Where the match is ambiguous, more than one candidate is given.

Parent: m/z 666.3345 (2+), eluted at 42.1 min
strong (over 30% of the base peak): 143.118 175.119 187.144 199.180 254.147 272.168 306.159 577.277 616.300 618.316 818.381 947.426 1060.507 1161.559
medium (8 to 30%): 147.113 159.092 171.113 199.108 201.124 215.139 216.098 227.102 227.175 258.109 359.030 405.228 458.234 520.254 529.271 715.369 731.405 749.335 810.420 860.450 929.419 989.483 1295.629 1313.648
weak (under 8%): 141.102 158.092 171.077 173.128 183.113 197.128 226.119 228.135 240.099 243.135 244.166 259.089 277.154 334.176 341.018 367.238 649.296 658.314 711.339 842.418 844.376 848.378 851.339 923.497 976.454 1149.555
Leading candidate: AVTLECVSAGEPR
Posterior probability: 99%
Alternative assignments: nothing close
Mods: none
Calculated monoisotopic mass: 1330.6551 Da
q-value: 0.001
Protein's organism: Homo sapiens
Observed mass: 1330.654 Da
Residues the ladder does not order: A1-V2, T3-L4, G10-E11
Labelled peaks:
* 143.118 = a2
* 158.092 = y1-NH3
* 171.113 = b2
* 173.128 = internal VT-CO
* 175.119 = y1
* 183.113 = internal VT-H2O
* 187.144 = internal TL-CO
* 197.128 = internal TL-H2O
* 199.108 = internal EP-CO
* 201.124 = internal VT
* 215.139 = internal TL
* 216.098 = internal SAG
* 227.102 = internal EP
* 240.099 = internal AGE-H2O
* 243.135 = internal LE
* 244.166 = a3
* 254.147 = b3-H2O
* 258.109 = internal AGE
* 272.168 = y2
* 367.238 = b4-H2O
* 458.234 = y4
* 529.271 = y5
* 616.300 = y6
* 715.369 = y7
* 818.381 = y8
* 929.419 = y9-H2O
* 947.426 = y9
* 1060.507 = b11
* 1161.559 = y11

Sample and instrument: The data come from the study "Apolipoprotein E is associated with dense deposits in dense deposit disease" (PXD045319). Taxon: Homo sapiens. Sample conditions: material: laser-microdissected glomeruli (FFPE kidney biopsy); clinical group: dense deposit disease. Protease for the digest: trypsin.